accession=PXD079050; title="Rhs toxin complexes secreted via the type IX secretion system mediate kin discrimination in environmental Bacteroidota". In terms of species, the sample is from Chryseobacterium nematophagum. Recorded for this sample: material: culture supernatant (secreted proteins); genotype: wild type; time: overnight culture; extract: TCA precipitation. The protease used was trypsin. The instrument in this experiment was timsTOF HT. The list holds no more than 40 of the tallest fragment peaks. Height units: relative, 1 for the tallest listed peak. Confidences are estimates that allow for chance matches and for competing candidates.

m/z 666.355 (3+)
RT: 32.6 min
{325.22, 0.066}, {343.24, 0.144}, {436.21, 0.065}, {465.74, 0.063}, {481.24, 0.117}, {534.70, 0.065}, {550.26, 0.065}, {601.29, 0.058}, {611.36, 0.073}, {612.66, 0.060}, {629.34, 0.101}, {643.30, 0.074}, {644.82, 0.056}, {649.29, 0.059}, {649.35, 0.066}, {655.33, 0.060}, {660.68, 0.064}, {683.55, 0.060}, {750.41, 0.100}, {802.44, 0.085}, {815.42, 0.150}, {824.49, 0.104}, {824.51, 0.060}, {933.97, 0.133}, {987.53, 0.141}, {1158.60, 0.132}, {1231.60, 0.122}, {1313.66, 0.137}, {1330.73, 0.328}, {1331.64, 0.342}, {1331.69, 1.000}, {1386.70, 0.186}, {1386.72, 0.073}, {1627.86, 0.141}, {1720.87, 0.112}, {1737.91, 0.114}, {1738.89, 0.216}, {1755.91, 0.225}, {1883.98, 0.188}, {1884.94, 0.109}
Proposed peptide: LQQQIQ(deam)VGNDWTNKPVK
How sure: medium, 80%
Other candidates: IQQQIQ(deam)VGNDWTNKPVK [very low, 15%]
Leucine and isoleucine cannot be told apart here.
Peaks accounted for for the first candidate: y3 (343.24), y8 (987.53), y10 (1158.60), y11++ (629.34), y12 (1386.70), y13++ (750.41), y14 (1627.86), y15 (1755.91), y16 (1883.98), b5 (611.36), y15-H2O (1737.91), y15-NH3 (1738.89), y16-NH3++ (933.97), b4-NH3 (481.24), p-NH3+++ (660.68)